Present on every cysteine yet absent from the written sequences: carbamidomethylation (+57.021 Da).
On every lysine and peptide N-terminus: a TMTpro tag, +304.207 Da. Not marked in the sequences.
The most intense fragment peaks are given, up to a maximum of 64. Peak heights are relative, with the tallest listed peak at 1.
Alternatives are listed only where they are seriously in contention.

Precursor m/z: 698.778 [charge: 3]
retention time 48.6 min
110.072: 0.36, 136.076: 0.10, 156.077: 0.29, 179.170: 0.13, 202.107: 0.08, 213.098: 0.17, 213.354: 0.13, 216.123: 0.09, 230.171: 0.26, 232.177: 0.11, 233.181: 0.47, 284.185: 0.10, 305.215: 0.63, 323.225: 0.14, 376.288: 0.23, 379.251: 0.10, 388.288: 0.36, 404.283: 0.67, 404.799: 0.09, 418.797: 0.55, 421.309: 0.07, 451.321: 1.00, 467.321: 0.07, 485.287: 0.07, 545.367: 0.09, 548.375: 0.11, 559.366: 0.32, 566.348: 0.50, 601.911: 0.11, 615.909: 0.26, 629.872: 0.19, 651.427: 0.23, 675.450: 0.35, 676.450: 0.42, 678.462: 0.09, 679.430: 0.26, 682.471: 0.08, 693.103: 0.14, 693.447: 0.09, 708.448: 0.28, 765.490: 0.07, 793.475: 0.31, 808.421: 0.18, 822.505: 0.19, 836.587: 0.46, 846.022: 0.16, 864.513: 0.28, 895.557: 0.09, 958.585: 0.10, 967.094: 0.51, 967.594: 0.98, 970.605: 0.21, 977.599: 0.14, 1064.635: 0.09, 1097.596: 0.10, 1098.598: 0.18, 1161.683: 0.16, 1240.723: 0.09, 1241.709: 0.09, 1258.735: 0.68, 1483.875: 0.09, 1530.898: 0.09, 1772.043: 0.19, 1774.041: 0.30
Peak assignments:
451.321	y1
566.348	y2
679.430	y3
793.475	y4
864.513	y5
977.599	y6
1064.635	y7
1161.683	y8
1258.735	y9
629.872	y9++
846.022	y10++
404.283	b1
836.587	b2
418.797	b2++
467.321	b3++
559.366	b5++
615.909	b6++
651.427	b7++
708.448	b8++
822.505	b10++
1240.723	y9-H2O
1241.709	y9-NH3
376.288	a1
693.103	p-NH3+++
305.215	tag ion
Candidates, best first:
#1 VKPPSLANLDK 0.99
PTMs: only the fixed ones | Calculated mass: 2093.3030 Da | Explained intensity: 51% | Backbone bonds with an ion: 10 of 10 | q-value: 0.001 | Taxon: Homo sapiens

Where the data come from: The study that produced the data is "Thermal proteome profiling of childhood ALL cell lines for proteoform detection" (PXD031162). Sample from Homo sapiens. Cells heated 3 min at 8 temperatures (41–63 °C), freeze-thaw lysis, soluble fraction digested with Lys-C/trypsin, TMTpro 16-plex labeled (two cell lines per set), HiRIEF fractionation (pI 3-10), nanoLC C18 on Q Exactive HF, DDA top5 HCD. Sample details: material: cells; health: childhood B cell precursor acute lymphoblastic leukemia; extract: soluble protein after heat treatment; fraction: 55. Protease used: trypsin. Mass spectrometer Q Exactive HF, fragmentation HCD.